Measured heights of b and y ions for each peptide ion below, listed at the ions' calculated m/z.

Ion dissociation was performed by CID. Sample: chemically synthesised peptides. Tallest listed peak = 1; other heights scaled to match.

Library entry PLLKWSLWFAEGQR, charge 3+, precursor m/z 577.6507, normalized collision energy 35
175.119: I = 0.02 y1+
211.144: I = 0.06 b2+
245.124: I = 0.01 y4++
280.643: I = 0.03 y5++
303.178: I = 0.02 y2+
319.705: I = 0.01 b5++
324.228: I = 0.06 b3+
354.177: I = 0.20 y6++
360.199: I = 0.32 y3+
363.221: I = 0.02 b6++
419.763: I = 0.04 b7++
447.217: I = 0.21 y7++
452.323: I = 0.05 b4+
489.242: I = 0.55 y4+
503.759: I = 0.11 y8++
512.803: I = 0.24 b8++
547.275: I = 0.04 y9++
560.279: I = 1.00 y5+
586.337: I = 0.12 b9++
621.855: I = 0.20 b10++
638.402: I = 0.05 b5+
640.315: I = 0.03 y10++
686.377: I = 0.18 b11++
704.362: I = 0.06 y11++
707.347: I = 0.53 y6+
714.887: I = 0.08 b12++
725.434: I = 0.04 b6+
760.904: I = 0.34 y12++
778.917: I = 0.02 b13++
817.446: I = 0.08 y13++
838.519: I = 0.20 b7+
893.426: I = 0.10 y7+
1024.598: I = 0.15 b8+
1171.666: I = 0.02 b9+

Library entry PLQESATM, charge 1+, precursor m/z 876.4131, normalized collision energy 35
339.203: I = 0.67 b3+
409.175: I = 0.03 y4+
468.245: I = 0.77 b4+
538.218: I = 0.08 y5+
555.277: I = 0.39 b5+
626.314: I = 0.95 b6+
666.276: I = 0.25 y6+
727.362: I = 1.00 b7+

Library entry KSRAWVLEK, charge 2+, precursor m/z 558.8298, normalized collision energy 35
216.134: I = 0.02 b2+
222.140: I = 0.07 b4++
244.658: I = 0.06 y4++
276.155: I = 0.22 y2+
315.180: I = 0.04 b5++
364.714: I = 0.10 b6++
372.235: I = 0.27 b3+
373.216: I = 0.16 y6++
389.239: I = 0.30 y3+
421.256: I = 0.32 b7++
443.272: I = 0.02 b4+
451.266: I = 0.06 y7++
485.777: I = 0.68 b8++
488.308: I = 0.17 y4+
494.782: I = 1.00 y8++
629.352: I = 0.21 b5+
674.387: I = 0.09 y5+
728.420: I = 0.47 b6+
745.424: I = 0.15 y6+
841.504: I = 0.94 b7+
901.525: I = 0.05 y7+
970.547: I = 1.00 b8+
988.557: I = 0.30 y8+

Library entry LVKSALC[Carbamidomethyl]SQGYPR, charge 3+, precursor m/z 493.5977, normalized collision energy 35
175.119: I = 0.06 y1+
213.160: I = 0.14 b2+
214.647: I = 0.01 b4++
218.121: I = 0.01 y3++
272.172: I = 0.38 y2+
306.708: I = 0.04 b6++
310.661: I = 0.08 y5++
341.255: I = 0.04 b3+
354.177: I = 0.19 y6++
386.723: I = 0.18 b7++
428.287: I = 0.04 b4+
430.239: I = 0.18 b8++
434.193: I = 0.27 y7++
435.235: I = 0.22 y3+
499.324: I = 0.04 b5+
522.779: I = 0.11 b10++
526.253: I = 0.02 y9++
569.769: I = 0.06 y10++
604.311: I = 0.18 b11++
612.408: I = 0.22 b6+
620.315: I = 0.19 y5+
633.817: I = 1.00 y11++
652.837: I = 0.01 b12++
683.351: I = 0.10 y12++
707.347: I = 0.29 y6+
772.439: I = 0.18 b7+
859.471: I = 0.09 b8+
867.378: I = 0.02 y7+

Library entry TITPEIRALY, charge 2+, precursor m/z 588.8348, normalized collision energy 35
182.081: I = 0.11 y1+
215.139: I = 0.19 b2+
295.165: I = 0.16 y2+
316.187: I = 0.33 b3+
366.202: I = 0.02 y3+
382.719: I = 0.01 y6++
406.237: I = 0.16 b7++
431.245: I = 0.26 y7++
441.756: I = 0.07 b8++
481.769: I = 1.00 y8++
498.298: I = 0.51 b9++
522.303: I = 0.09 y4+
538.311: I = 0.04 y9++
542.282: I = 0.06 b5+
635.388: I = 0.04 y5+
655.366: I = 0.04 b6+
764.430: I = 0.03 y6+
811.467: I = 0.03 b7+
861.483: I = 0.82 y7+
882.504: I = 0.06 b8+
962.531: I = 0.56 y8+
995.588: I = 0.21 b9+

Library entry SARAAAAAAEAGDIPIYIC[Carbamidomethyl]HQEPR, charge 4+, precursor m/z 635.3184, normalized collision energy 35
201.111: I = 0.01 y3++
272.172: I = 0.02 y2+
335.685: I = 0.03 b8++
371.204: I = 0.09 b9++
386.215: I = 0.01 b4+
435.725: I = 0.31 b10++
457.252: I = 0.03 b5+
470.227: I = 0.03 y7++
471.244: I = 0.15 b11++
499.754: I = 0.03 b12++
528.289: I = 0.02 b6+
557.268: I = 0.04 b13++
599.326: I = 0.06 b7+
599.958: I = 0.06 y15+++
608.301: I = 0.03 y9++
613.810: I = 0.07 b14++
623.637: I = 0.06 y16+++
656.827: I = 0.26 y10++
670.363: I = 0.11 b8+
670.995: I = 0.05 y18+++
713.369: I = 0.06 y11++
741.400: I = 0.07 b9+
742.032: I = 0.04 y21+++
770.882: I = 0.18 y12++
799.393: I = 1.00 y13++
800.410: I = 0.41 b17++
834.912: I = 0.36 y14++
870.443: I = 0.03 b10+
899.433: I = 0.12 y15++
934.952: I = 0.01 y16++

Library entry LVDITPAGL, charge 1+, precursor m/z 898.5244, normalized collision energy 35
328.187: I = 0.03 b3+
357.213: I = 1.00 y4+
441.271: I = 0.02 b4+
458.261: I = 0.32 y5+
542.318: I = 0.43 b5+
571.345: I = 0.06 y6+
639.371: I = 0.04 b6+
686.372: I = 0.11 y7+
710.408: I = 0.26 b7+
767.430: I = 0.32 b8+
785.440: I = 0.05 y8+

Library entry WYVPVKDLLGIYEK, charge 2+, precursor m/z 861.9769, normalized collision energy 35
276.155: I = 0.01 y2+
350.150: I = 0.21 b2+
439.219: I = 0.07 y3+
449.218: I = 0.08 b3+
539.811: I = 0.02 y9++
546.271: I = 0.01 b4+
552.303: I = 0.01 y4+
609.324: I = 0.08 y5+
637.871: I = 0.31 y11++
687.406: I = 0.31 y12++
722.408: I = 0.04 y6+
768.937: I = 0.03 y13++
835.492: I = 0.08 y7+
888.461: I = 0.02 b7+
950.519: I = 0.12 y8+
1001.545: I = 0.02 b8+
1078.614: I = 0.10 y9+
1114.630: I = 0.04 b9+
1171.651: I = 0.02 b10+
1177.683: I = 0.04 y10+
1274.735: I = 1.00 y11+
1284.735: I = 0.07 b11+
1373.804: I = 0.07 y12+
1447.798: I = 0.02 b12+
1576.841: I = 0.03 b13+